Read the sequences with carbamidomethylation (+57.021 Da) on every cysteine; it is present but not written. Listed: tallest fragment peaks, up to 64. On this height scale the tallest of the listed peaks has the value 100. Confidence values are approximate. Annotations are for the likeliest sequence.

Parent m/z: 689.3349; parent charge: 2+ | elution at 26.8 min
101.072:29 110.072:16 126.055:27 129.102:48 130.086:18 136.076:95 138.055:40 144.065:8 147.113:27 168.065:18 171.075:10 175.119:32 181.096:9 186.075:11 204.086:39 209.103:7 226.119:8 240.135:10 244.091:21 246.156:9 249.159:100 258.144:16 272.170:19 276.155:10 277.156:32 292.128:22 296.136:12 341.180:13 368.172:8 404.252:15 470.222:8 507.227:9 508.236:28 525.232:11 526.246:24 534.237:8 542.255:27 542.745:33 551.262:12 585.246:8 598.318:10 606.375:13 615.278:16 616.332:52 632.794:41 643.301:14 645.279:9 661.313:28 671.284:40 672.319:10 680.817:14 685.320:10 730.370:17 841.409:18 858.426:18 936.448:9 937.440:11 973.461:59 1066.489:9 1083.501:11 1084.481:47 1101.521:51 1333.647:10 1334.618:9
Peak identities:
- a2, 249.159
- imm. Y, 136.076
- y8, 973.461
- y5, 616.332
- y9, 1101.521
- y1-18, 129.102
- y9-17, 1084.481
- y10^2, 632.794
- y9-17^2, 542.745
- b2, 277.156
- imm. Q, 101.072
- y9-18^2, 542.255
- y1, 147.113
- int(YQ), 292.128
- int(QD), 244.091
- y1-17, 130.086
- y7-17, 841.409
- y7, 858.426
- y6, 730.370
- y2-18, 258.144
- y3, 404.252
- parent-17^2, 680.817
- int(PDK), 341.180
- y9^2, 551.262
- y9-18, 1083.501
- y5-18, 598.318
- y2, 276.155
- int(PDKE), 470.222
Assignment: LYQDQNPDKEK (prob. 0.99)
Modified residues: none | Chemical formula: C59H92N16O22 | Precursor mass error: -1.4 ppm | Matched intensity: 61% | Bonds covered: 9 of 10 | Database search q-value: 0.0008 | Species: Mus musculus | Neutral mass: 1376.655 Da | Order not fixed by the main ion series: P7-D8

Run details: The sample material stems from Mus musculus. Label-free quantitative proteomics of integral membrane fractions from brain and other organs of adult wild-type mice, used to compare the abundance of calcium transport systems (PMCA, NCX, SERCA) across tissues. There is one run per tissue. Experimental condition: genotype: wild type; material: lung; extract: integral membrane fraction (carbonate-extracted); time: adult. Proteins were digested with trypsin.